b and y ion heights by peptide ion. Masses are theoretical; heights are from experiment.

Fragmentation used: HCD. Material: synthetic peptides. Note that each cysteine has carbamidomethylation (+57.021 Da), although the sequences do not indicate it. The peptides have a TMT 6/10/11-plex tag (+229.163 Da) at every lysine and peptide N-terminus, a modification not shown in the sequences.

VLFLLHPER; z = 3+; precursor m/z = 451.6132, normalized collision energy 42
175.119 -> 62 <y1> / 201.111 -> 3 <y3++> / 269.640 -> 10 <y4++> / 304.162 -> 7 <y2> / 329.239 -> 52 <b1> / 401.214 -> 93 <y3> /
442.323 -> 95 <b2> / 538.273 -> 25 <y4> / 589.391 -> 100 <b3> / 651.357 -> 11 <y5> / 702.475 -> 35 <b4> / 764.441 -> 3 <y6> /
815.559 -> 4 <b5> / 911.510 -> 1 <y7>

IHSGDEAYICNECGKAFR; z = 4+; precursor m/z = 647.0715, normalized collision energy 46
175.119 -> 21 <y1> / 240.660 -> 34 <b2++> / 284.176 -> 17 <b3++> / 312.687 -> 17 <b4++> / 322.187 -> 4 <y2> / 343.254 -> 64 <b1> /
370.200 -> 100 <b5++> / 393.224 -> 5 <y3> / 404.256 -> 4 <y5++> / 434.722 -> 37 <b6++> / 470.240 -> 14 <b7++> / 480.313 -> 36 <b2> /
484.271 -> 10 <y6++> / 548.792 -> 5 <y7++> / 567.345 -> 7 <b3> / 605.814 -> 6 <y8++> / 624.367 -> 5 <b4> / 685.829 -> 18 <y9++> /
739.394 -> 24 <b5> / 742.371 -> 7 <y10++> / 807.504 -> 4 <y5> / 823.903 -> 2 <y11++> / 868.436 -> 11 <b6> / 939.473 -> 8 <b7> /
967.534 -> 3 <y6> / 1210.620 -> 2 <y8>

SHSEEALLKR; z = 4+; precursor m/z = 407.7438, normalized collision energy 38
175.119 -> 100 <y1> / 227.634 -> 78 <b2++> / 266.692 -> 9 <y2++> / 271.150 -> 39 <b3++> / 317.202 -> 79 <b1> / 323.234 -> 18 <y3++> /
335.672 -> 28 <b4++> / 379.776 -> 24 <y4++> / 400.193 -> 25 <b5++> / 415.295 -> 80 <y5++> / 435.711 -> 16 <b6++> / 437.924 -> 7 <y9+++> /
454.261 -> 74 <b2> / 479.816 -> 99 <y6++> / 485.285 -> 8 <b9+++> / 541.293 -> 12 <b3> / 544.337 -> 46 <y7++> / 587.853 -> 59 <y8++> /
645.461 -> 5 <y3>

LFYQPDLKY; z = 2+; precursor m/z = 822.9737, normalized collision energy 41
343.254 -> 100 <b1> / 384.229 -> 2 <y4++> / 490.323 -> 86 <b2> / 539.339 -> 30 <y2> / 652.423 -> 53 <y3> / 653.386 -> 46 <b3> /
732.437 -> 2 <b8++> / 767.450 -> 8 <y4> / 781.445 -> 33 <b4> / 864.503 -> 46 <y5> / 992.561 -> 4 <y6> / 993.524 -> 16 <b6> /
1106.608 -> 3 <b7> / 1155.625 -> 3 <y7> / 1302.693 -> 3 <y8>

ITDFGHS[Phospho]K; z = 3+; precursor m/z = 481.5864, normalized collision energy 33
340.670 -> 59 <y3++> / 343.254 -> 9 <b1> / 369.181 -> 19 <y4++> / 376.276 -> 26 <y1> / 442.715 -> 49 <y5++> / 444.302 -> 7 <b2> /
450.742 -> 12 <b6++> / 534.242 -> 3 <b7++> / 543.274 -> 21 <y2> / 550.752 -> 3 <y7++> / 559.329 -> 100 <b3> / 706.397 -> 15 <b4> /
763.419 -> 49 <b5>

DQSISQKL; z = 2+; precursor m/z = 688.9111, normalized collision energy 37
132.102 -> 3 <y1> / 345.197 -> 100 <b1> / 473.256 -> 39 <b2> / 489.360 -> 57 <y2> / 560.288 -> 68 <b3> / 617.418 -> 24 <y3> /
623.364 -> 69 <b7++> / 673.372 -> 61 <b4> / 704.450 -> 84 <y4> / 760.404 -> 32 <b5> / 817.534 -> 26 <y5> / 888.462 -> 25 <b6> /
904.567 -> 30 <y6> / 1032.625 -> 36 <y7>

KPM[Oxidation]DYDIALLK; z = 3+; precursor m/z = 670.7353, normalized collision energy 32
294.218 -> 26 <b1++> / 376.276 -> 44 <y1> / 473.775 -> 68 <b4++> / 489.360 -> 50 <y2> / 555.307 -> 9 <b5++> / 587.428 -> 22 <b1> /
602.444 -> 43 <y3> / 612.820 -> 100 <b6++> / 669.362 -> 38 <b7++> / 673.481 -> 60 <y4> / 704.881 -> 51 <b8++> / 712.389 -> 10 <y10++> /
761.423 -> 42 <b9++> / 786.565 -> 40 <y5> / 817.965 -> 9 <b10++> / 901.592 -> 13 <y6> / 1064.655 -> 34 <y7> / 1423.770 -> 8 <y10>